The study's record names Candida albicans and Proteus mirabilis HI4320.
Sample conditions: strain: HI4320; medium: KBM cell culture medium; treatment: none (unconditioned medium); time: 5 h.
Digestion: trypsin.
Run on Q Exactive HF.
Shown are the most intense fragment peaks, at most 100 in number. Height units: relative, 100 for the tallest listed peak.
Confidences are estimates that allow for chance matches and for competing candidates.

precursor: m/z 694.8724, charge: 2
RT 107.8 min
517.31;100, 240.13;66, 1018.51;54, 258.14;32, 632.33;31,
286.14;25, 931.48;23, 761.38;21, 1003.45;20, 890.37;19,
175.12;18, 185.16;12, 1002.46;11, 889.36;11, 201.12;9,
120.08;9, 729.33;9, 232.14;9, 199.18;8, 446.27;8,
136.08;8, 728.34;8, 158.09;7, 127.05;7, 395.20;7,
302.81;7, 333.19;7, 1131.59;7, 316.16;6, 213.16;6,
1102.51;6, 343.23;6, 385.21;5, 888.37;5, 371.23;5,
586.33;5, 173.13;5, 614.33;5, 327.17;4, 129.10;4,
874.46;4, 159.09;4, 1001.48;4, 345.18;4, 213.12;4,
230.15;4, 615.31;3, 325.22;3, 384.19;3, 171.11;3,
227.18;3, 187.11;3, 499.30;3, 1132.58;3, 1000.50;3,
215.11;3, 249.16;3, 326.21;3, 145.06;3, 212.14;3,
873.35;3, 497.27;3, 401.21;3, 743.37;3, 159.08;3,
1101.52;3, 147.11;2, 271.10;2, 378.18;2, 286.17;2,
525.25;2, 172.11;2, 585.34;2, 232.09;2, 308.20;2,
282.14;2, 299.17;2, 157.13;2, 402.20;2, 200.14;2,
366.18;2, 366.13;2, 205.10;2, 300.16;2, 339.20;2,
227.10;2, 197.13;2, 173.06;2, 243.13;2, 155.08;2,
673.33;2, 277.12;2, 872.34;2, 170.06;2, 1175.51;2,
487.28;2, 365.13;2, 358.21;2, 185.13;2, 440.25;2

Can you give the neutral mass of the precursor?
By the relation M = (m/z − 1.00728) × 2, M is 1387.730 Da.

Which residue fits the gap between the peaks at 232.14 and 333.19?
The gap equals 101.05 and corresponds to threonine (T), which has a residue mass of 101.05.

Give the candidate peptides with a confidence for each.
GSLISGLEN[Deamidated]ALTGR, probability 0.99

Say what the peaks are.
517.31 → y5+
240.13 → b3-H2O+
1018.51 → y10+
258.14 → b3+
632.33 → y6+
931.48 → y9+
761.38 → y7+
175.12 → y1+
201.12 → int SL
232.14 → y2+
199.18 → int LI-CO
446.27 → y4+
158.09 → y1-NH3+
127.05 → b2-H2O+
333.19 → y3+
1131.59 → y11+
316.16 → y3-NH3+
343.23 → a4+
371.23 → b4+
173.13 → int SL-CO
614.33 → y6-H2O+
874.46 → y8+
230.15 → a3+
615.31 → y6-NH3+
171.11 → int GL
227.18 → int LI
499.30 → y5-H2O+
1000.50 → y10-H2O+
215.11 → y2-NH3+
145.06 → b2+
497.27 → b6-H2O+
743.37 → y7-H2O+
159.08 → int TG
286.17 → int ALT
282.14 → int GLE-H2O
157.13 → int AL-CO
300.16 → int GLE
243.13 → int LE
185.13 → int AL
440.25 → b5-H2O+

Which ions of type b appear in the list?
b2, b3 and b4.